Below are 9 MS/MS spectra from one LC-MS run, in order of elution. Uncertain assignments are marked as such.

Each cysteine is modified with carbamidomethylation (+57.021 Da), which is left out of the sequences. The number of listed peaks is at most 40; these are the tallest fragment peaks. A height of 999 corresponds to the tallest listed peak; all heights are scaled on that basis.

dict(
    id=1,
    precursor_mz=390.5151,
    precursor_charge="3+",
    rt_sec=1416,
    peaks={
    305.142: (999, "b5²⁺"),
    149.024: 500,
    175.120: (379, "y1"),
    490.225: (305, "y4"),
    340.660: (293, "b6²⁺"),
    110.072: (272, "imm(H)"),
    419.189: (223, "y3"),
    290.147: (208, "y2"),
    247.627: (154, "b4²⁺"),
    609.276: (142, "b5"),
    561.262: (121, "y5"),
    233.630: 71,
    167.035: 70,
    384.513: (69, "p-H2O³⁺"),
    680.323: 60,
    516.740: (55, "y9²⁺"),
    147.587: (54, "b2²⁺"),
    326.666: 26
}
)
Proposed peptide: HRAEDAAEDR
Assignment confidence: almost certain, 99%
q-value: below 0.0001

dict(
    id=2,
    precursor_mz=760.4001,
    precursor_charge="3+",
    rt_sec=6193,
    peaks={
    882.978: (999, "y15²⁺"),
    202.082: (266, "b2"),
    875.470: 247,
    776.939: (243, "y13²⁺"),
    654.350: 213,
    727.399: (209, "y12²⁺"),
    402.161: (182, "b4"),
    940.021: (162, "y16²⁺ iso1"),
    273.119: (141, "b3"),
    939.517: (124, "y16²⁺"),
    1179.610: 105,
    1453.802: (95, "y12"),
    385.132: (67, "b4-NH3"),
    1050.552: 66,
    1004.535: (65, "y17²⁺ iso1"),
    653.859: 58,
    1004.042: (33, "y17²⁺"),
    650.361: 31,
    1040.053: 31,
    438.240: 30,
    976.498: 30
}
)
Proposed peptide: SNAELPDVPTKEVQRPELEK
Assignment confidence: highly likely, 90%
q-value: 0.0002

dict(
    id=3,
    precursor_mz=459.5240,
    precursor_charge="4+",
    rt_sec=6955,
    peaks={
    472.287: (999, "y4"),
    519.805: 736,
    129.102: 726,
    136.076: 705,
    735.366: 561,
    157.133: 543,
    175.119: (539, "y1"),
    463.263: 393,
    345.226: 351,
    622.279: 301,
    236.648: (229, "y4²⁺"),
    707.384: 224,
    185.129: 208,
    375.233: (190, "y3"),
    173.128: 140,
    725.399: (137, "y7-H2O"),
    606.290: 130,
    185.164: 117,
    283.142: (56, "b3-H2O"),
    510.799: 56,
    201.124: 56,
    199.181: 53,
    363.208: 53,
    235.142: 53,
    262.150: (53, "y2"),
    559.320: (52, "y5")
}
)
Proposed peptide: GKDGKLPVIIASPSPISR
Assignment confidence: highly likely, 90%
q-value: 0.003

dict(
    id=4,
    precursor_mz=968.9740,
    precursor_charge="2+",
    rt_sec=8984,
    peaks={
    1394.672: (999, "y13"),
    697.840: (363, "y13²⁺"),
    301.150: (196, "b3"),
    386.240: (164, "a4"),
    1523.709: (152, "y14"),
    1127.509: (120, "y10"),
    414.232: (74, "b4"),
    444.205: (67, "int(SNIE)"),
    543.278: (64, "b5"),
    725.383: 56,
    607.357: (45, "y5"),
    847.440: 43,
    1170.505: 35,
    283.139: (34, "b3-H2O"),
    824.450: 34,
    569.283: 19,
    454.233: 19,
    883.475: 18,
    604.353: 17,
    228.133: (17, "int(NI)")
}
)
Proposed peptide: VSNIEPGLCSGTDFSVVR
Assignment confidence: highly likely, 90%
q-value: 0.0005

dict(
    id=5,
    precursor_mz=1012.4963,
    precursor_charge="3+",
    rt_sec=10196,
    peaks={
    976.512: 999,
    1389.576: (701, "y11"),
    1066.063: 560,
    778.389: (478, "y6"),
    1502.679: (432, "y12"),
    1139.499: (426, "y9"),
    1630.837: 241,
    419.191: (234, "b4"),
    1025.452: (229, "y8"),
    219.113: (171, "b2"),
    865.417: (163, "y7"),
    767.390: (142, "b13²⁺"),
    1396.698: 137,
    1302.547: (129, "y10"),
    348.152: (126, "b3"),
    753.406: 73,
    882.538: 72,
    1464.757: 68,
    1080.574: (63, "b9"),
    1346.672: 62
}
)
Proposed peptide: FAEAIKKEYPDQILSYNCSPSFNWK
Assignment confidence: about even, 45%
Also possible: FAEAIKKEYPDQLLSYNCSPSFNWK (about even, 45%)
These differ only by I and L, which have the same mass.

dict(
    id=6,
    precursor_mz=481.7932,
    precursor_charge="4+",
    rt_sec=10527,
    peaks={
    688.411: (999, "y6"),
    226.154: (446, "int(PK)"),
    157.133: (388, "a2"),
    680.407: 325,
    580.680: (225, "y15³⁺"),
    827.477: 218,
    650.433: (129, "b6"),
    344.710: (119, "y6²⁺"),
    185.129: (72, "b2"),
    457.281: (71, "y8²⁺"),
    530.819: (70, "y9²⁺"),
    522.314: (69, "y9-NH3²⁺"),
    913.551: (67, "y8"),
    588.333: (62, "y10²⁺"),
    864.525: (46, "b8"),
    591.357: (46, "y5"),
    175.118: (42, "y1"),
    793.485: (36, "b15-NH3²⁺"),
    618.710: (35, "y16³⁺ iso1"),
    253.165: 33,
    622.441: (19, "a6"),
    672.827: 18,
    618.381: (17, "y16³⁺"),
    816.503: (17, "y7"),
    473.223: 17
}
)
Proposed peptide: ALIRPVVDFPKPGVIFR
Assignment confidence: almost certain, 99%
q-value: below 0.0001

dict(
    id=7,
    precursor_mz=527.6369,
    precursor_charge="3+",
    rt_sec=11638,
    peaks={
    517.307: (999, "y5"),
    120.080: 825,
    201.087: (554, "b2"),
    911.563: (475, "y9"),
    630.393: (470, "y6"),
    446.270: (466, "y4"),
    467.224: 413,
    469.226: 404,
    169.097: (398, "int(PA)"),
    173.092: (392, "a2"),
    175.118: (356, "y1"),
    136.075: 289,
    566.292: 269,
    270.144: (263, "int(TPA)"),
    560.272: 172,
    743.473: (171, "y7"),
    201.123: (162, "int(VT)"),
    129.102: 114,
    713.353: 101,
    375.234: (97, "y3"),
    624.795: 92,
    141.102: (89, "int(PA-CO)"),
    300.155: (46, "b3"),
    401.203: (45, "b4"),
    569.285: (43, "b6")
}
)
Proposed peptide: AEVTPATPALLAALSR
Assignment confidence: almost certain, 99%
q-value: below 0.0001

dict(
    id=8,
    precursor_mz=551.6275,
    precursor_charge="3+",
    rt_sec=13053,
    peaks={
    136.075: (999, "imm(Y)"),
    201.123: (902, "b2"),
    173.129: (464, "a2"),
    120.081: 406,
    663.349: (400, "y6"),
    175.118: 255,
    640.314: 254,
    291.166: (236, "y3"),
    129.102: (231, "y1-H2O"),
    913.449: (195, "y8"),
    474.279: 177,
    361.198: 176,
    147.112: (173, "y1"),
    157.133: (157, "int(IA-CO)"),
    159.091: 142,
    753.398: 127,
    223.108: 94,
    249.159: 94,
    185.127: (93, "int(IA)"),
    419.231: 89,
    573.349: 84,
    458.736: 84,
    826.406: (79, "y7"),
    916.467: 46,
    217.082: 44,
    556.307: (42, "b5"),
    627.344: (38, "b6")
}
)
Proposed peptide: SLQNIALSYLMQSGK
Assignment confidence: almost certain, 99%
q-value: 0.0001

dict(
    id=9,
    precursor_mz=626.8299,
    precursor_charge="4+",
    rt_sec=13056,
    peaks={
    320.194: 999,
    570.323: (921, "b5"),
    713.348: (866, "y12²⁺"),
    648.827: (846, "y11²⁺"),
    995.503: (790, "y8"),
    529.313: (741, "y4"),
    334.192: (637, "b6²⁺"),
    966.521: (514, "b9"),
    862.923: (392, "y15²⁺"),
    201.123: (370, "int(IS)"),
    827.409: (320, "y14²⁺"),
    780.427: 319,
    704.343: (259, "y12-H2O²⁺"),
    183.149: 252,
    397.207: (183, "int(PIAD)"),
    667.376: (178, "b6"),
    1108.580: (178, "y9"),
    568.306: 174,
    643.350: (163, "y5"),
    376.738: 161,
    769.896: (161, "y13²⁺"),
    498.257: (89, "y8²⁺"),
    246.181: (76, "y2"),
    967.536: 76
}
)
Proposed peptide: LNKDVPIADIEGMISQHNPWVK
Assignment confidence: about even, 50%
Also possible: LNKDVPLADIEGMISQHNPWVK (about even, 50%)
These differ only by I and L, which have the same mass.

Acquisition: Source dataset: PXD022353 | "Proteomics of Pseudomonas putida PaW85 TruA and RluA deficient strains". Species sampled: Pseudomonas putida KT2440. Experimental condition: strain: PaW85 (KT2440 isogenic); material: whole cells; genotype: wild type; medium: M9 glucose + casamino acids; time: mid-log phase. The enzyme used for digestion was trypsin. For these measurements the instrument was LTQ Orbitrap XL.